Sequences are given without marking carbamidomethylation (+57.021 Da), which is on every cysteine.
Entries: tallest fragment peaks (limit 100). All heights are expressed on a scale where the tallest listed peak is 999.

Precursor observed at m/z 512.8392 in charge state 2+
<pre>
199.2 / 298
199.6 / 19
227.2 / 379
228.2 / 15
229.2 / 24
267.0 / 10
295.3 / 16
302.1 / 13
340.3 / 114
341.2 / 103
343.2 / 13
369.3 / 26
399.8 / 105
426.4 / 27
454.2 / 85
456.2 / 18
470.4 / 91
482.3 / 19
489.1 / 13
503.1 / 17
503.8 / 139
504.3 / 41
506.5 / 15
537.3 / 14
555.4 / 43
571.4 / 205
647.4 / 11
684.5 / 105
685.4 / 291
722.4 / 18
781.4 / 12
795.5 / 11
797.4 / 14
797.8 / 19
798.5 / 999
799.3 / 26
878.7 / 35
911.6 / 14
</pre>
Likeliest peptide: IINLTPLIK, very high
Mods: none; Calculated mass: 1023.6692 Da; Precursor mass error: -5.2 ppm; Cleavages seen: 5 of 8; Protein match: Cytochrome b5 domain-containing protein 1 (AB1Y20_001023, A0AB34KBE6); Protein positions: 104-112; Taxon: Prymnesium parvum; Neutral mass: 1023.664 Da; Order taken from the database: P6-I8
Ions assigned:
- a2, 199.2
- b2, 227.2
- b3, 341.2
- y7^2+, 399.8
- a4, 426.4
- b4, 454.2
- y4, 470.4
- p-H2O^2+, 503.8
- b5, 555.4
- y5, 571.4
- y6, 684.5
- y7, 798.5
- b8, 878.7

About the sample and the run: Species sampled: Prymnesium parvum. The sample: strain: 12B1; material: lyophilized cell pellet; extract: tryptic peptides (urea/SDS lysate). Protein cleavage by trypsin. For these measurements the instrument was Orbitrap Fusion and fragmentation was done by CID. The fragment scans are low resolution (about ±0.5 m/z).